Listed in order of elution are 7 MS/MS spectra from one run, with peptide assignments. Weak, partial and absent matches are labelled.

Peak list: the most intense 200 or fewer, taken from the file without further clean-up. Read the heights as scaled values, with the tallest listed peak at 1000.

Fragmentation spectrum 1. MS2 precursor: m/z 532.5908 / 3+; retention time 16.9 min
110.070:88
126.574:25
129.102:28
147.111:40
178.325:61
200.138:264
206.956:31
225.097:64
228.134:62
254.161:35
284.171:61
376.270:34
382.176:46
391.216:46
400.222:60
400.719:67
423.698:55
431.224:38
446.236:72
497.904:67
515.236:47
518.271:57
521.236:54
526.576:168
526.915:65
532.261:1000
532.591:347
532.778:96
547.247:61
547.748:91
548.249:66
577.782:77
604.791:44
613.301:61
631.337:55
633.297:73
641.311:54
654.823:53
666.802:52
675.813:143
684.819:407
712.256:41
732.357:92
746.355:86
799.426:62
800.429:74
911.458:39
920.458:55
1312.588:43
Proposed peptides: none found

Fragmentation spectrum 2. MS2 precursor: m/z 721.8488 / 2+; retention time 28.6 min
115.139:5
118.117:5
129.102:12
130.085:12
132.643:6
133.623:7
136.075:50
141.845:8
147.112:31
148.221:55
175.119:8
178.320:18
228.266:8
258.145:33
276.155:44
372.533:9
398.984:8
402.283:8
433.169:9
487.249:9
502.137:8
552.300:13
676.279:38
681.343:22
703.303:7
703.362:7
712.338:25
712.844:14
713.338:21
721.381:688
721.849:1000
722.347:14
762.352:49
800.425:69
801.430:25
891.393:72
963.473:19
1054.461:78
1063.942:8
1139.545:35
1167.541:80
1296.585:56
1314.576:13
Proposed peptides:
* RAYGQADEYIEK	0.90
Explained peaks: y1-H2O at 129.102 | y1-NH3 at 130.085 | immonium Y at 136.075 | y1 at 147.112 | y2-H2O at 258.145 | y2 at 276.155 | y4 at 552.300 | y5 at 681.343 | precursor++ at 721.849 | precursor++ isotope at 722.347 | b7 at 762.352 | b8 at 891.393 | b9 at 1054.461 | a10 at 1139.545 | b10 at 1167.541 | b11 at 1296.585

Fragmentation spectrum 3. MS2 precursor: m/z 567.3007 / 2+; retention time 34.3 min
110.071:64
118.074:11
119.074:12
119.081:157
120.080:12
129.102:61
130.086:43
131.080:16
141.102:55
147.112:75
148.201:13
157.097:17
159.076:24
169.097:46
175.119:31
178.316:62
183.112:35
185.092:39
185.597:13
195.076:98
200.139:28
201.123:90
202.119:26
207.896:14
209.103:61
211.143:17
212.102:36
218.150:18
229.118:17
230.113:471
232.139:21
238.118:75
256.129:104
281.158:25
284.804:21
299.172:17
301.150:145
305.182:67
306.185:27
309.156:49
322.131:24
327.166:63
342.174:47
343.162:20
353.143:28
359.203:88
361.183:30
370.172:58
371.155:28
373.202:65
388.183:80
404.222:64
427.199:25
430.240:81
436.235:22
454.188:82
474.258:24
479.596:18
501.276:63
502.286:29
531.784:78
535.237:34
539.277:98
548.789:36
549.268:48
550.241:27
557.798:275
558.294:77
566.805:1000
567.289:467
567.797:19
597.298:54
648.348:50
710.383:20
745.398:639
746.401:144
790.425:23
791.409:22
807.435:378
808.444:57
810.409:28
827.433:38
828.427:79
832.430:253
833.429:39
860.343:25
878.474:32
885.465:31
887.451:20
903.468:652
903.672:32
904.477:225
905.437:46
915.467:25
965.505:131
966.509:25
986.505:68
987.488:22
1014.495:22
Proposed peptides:
* APSAPLYSTAR	0.95
Explained peaks: a2 at 141.102 | b2 at 169.097 | y1 at 175.119 | b3-H2O at 238.118 | b3 at 256.129 | a4 at 299.172 | b4-H2O at 309.156 | b4 at 327.166 | y7++ at 404.222 | y10++ at 531.784 | y5 at 597.298 | y6 at 710.383 | y7 at 807.435 | y7 isotope at 808.444 | y8 at 878.474 | y9 at 965.505 | y9 isotope at 966.509

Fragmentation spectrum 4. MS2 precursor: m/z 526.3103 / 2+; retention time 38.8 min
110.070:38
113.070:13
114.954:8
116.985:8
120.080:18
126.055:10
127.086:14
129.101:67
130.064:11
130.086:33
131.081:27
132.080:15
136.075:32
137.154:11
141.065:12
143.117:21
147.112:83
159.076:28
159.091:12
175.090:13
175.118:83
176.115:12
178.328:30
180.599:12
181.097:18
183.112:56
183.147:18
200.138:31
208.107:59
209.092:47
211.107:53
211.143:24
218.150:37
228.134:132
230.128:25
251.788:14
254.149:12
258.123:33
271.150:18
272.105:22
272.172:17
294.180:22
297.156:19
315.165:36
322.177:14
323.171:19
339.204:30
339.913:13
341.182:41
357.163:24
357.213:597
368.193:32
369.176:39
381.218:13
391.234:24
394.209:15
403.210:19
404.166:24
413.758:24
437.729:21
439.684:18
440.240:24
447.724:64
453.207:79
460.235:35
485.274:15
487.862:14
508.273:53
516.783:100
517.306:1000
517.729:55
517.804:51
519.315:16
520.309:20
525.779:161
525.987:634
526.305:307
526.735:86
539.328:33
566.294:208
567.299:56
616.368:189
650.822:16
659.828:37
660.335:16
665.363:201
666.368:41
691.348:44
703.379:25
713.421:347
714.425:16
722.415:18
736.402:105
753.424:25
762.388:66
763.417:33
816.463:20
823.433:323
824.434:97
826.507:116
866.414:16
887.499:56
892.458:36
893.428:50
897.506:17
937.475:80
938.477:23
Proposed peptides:
* QPLPPSTLAK	0.95
Explained peaks: y1-H2O at 129.101 | y1-NH3 at 130.086 | y1 at 147.112 | y2-H2O at 200.138 | b2-H2O at 208.107 | b2-NH3 at 209.092 | internal-PL at 211.143 | y2 at 218.150 | b3-NH3 at 322.177 | b3 at 339.204 | y7++ at 357.213 | y8++ at 413.758 | precursor-H2O++ at 517.306 | precursor-H2O++ isotope at 517.804 | y5 at 519.315 | y6 at 616.368 | b7-H2O at 703.379 | y7 at 713.421 | y7 isotope at 714.425 | b8-H2O at 816.463 | y8 at 826.507 | b9-H2O at 887.499
Further peaks fit a co-eluting peptide: LNSAVIYDR (2+), giving y1 at 175.118 | b2 at 228.134 | b3 at 315.165 | y3 at 453.207 | b5 at 485.274 | y4 at 566.294 | y5 at 665.363 | y6 at 736.402 | y7 at 823.433 | y8 at 937.475

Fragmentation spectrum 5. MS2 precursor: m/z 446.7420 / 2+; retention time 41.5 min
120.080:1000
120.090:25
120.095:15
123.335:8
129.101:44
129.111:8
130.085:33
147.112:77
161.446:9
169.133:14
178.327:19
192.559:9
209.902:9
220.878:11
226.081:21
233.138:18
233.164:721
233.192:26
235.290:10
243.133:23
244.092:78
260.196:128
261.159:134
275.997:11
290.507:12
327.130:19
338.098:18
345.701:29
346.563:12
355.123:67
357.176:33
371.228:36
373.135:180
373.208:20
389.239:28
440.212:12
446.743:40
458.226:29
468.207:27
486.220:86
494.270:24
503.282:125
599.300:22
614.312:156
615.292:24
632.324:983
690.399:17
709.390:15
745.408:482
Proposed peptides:
* FLENEIK	0.98
Explained peaks: immonium F at 120.080 | y1-H2O at 129.101 | y1-NH3 at 130.085 | y1 at 147.112 | internal-EN-H2O at 226.081 | a2 at 233.164 | internal-LE at 243.133 | internal-EN at 244.092 | y2 at 260.196 | b2 at 261.159 | internal-ENE-H2O at 355.123 | internal-LEN at 357.176 | y3-H2O at 371.228 | internal-ENE at 373.135 | y6++ at 373.208 | y3 at 389.239 | precursor++ at 446.743 | internal-LENE at 486.220 | y4 at 503.282 | y5-H2O at 614.312 | y5-NH3 at 615.292 | y5 at 632.324 | y6 at 745.408

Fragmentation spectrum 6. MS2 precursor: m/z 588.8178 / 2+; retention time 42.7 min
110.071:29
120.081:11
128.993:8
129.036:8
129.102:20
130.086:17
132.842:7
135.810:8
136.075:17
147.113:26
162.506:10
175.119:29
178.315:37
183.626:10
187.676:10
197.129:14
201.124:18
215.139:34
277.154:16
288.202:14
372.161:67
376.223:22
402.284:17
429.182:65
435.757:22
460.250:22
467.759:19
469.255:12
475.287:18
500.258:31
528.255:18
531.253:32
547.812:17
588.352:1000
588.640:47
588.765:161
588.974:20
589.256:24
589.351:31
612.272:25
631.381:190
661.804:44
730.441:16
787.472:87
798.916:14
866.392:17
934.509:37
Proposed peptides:
* ELM[Oxidation]GVGVVSAAK	0.99
Explained peaks: y1-H2O at 129.102 | y1-NH3 at 130.086 | y1 at 147.113 | y2-NH3 at 201.124 | a2 at 215.139 | b3-H2O at 372.161 | y4 at 376.223 | b4-H2O at 429.182 | y10-CH4SO++ at 435.757 | y10++ at 467.759 | y5 at 475.287 | b5-H2O at 528.255 | y7 at 631.381 | y8 at 730.441 | y9 at 787.472 | y10 at 934.509

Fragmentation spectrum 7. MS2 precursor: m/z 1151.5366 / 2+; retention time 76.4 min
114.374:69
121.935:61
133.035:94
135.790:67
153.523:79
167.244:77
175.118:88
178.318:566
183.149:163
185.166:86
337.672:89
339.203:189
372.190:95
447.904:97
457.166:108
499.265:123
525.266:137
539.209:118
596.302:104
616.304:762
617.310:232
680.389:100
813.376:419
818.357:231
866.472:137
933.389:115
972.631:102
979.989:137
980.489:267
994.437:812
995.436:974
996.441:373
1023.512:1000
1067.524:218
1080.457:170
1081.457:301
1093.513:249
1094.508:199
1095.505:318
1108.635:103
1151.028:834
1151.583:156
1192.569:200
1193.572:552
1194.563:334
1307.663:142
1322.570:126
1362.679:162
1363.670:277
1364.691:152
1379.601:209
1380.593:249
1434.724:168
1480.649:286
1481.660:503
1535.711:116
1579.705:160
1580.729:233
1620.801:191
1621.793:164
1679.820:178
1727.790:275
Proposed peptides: no confident match

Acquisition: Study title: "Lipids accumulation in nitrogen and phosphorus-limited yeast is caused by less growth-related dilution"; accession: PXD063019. The study covers Yarrowia lipolytica and Rhodotorula toruloides. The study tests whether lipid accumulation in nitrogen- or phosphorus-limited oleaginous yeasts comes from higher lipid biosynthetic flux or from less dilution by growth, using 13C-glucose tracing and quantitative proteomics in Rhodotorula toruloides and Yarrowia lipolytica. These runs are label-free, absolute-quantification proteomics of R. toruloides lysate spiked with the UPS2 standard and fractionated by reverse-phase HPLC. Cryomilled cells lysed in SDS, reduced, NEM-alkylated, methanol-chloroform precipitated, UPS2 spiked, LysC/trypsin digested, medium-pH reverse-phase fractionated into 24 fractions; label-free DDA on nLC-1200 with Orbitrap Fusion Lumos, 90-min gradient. Digest: trypsin. Fragmentation technique: HCD.